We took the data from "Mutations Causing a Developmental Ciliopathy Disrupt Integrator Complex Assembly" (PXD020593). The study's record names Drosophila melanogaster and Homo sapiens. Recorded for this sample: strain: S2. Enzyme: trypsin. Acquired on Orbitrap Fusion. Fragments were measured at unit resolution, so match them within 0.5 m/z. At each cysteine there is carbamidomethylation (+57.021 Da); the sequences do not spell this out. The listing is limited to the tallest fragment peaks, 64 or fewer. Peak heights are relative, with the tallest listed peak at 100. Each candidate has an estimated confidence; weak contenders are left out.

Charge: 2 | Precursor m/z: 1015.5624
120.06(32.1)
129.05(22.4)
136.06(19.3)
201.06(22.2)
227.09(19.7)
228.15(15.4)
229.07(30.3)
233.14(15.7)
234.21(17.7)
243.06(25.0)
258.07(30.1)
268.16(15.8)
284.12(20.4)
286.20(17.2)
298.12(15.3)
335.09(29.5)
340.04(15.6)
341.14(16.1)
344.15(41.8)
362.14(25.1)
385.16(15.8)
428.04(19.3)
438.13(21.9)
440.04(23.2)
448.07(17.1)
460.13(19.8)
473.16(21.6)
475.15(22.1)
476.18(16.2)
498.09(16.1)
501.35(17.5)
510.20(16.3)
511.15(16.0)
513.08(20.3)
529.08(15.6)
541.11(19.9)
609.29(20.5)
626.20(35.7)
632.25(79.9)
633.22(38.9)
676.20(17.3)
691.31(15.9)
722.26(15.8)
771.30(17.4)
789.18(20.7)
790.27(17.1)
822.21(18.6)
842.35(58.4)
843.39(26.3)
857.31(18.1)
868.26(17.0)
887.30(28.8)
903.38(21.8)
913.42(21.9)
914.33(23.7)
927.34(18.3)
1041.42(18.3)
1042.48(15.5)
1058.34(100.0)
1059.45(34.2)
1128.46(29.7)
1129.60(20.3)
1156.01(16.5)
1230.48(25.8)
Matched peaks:
ion	m/z
y3 +TSK	335.09
y4 +I	448.07
y6 +PS	632.25
y8 +PL	842.35
y9 +A	913.42
y10 +Q	1041.42
y11 +S	1128.46
b3 +ITF	362.14
b4 +L	475.15
b7 +EGQ	789.18
y1-H2O	129.05
b3-H2O	344.15
b7-H2O	771.30
imm. F	120.06
y6 iso1	633.22
y8 iso1	843.39
y11 iso1	1129.60
Suggested sequence: ITFLEGQLSQAPLPSITSK
Match probability: 99%
Modifications: none
Elemental formula: C92H152N22O29
Precursor error: +0.3 ppm
Share of listed intensity explained: 34%
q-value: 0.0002
Taxon: Drosophila melanogaster
Measured neutral mass: 2029.110 Da
Order not fixed by the main ion series: I1-F3, E5-Q7, P12-L13, P14-S15, T17-K19